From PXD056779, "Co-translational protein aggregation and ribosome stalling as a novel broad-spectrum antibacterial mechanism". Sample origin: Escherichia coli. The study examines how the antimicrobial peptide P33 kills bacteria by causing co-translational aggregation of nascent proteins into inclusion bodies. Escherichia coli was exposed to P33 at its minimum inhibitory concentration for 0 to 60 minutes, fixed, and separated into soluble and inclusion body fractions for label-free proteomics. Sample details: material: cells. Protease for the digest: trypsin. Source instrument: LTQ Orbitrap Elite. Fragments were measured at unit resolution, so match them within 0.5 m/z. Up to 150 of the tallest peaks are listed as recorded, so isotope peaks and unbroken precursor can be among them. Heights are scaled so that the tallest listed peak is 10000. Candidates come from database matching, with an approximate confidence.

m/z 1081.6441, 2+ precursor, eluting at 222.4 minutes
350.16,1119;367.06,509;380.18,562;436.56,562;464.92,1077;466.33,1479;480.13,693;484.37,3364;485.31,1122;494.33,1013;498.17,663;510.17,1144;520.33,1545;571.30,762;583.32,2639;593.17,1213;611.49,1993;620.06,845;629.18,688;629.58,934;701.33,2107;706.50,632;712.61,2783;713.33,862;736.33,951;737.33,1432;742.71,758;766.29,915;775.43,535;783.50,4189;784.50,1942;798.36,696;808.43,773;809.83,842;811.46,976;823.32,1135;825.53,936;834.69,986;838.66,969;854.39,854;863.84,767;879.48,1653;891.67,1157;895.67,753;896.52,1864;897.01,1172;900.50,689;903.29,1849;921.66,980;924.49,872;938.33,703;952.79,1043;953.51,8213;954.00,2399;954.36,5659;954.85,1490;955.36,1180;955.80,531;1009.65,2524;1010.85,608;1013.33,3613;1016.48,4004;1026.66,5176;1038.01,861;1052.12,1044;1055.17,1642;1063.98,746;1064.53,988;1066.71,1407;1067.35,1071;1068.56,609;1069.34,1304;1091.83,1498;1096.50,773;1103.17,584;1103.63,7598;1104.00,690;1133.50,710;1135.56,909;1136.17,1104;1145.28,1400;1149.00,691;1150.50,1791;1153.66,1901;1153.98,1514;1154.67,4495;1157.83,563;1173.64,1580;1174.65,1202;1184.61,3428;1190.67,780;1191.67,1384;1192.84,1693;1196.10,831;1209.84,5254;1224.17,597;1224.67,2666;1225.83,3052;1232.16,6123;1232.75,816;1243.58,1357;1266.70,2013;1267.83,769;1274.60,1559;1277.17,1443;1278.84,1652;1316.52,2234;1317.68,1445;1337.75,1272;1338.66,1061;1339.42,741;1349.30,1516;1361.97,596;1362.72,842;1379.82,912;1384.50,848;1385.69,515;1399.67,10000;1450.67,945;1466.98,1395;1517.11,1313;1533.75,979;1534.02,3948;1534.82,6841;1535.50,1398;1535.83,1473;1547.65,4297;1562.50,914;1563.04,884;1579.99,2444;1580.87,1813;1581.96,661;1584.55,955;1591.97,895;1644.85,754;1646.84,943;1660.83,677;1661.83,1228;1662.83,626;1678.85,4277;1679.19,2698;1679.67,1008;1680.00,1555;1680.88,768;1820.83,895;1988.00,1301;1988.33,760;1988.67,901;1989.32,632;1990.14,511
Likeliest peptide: LTTAELPVIASLGIAEVPVIR
ID confidence: confident, 99%
Mods: none
Molecular formula: C99H172N24O29
Precursor mass error: +0.7 ppm
Explained intensity: 28%
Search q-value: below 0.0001
Organism: Escherichia coli
Measured neutral mass: 2161.274 Da
Order taken from the database: L1-L6, P7-V8, P18-I20
Fragment ions: y4 at 484.37; y5 at 583.32; y6 at 712.61; y7 at 783.50; y8 at 896.52; y9 at 953.51; y10 at 1066.71; y11 at 1153.66; y12 at 1224.67; y13 at 1337.75; y15 at 1534.02; b6 at 629.58; b8 at 825.53; b10 at 1009.65; b11 at 1096.50; b12 at 1209.84; b13 at 1266.70; b14 at 1379.82; b16 at 1579.99; b17 at 1678.85; b20 at 1988.33; y4-H2O at 466.33; b5-H2O at 498.17; b6-H2O at 611.49; b12-H2O at 1191.67; b14-H2O at 1361.97; b17-H2O at 1660.83; y4 13C at 485.31; y7 13C at 784.50; b10 13C at 1010.85; b13 13C at 1267.83; y13 13C at 1338.66; b16 13C at 1580.87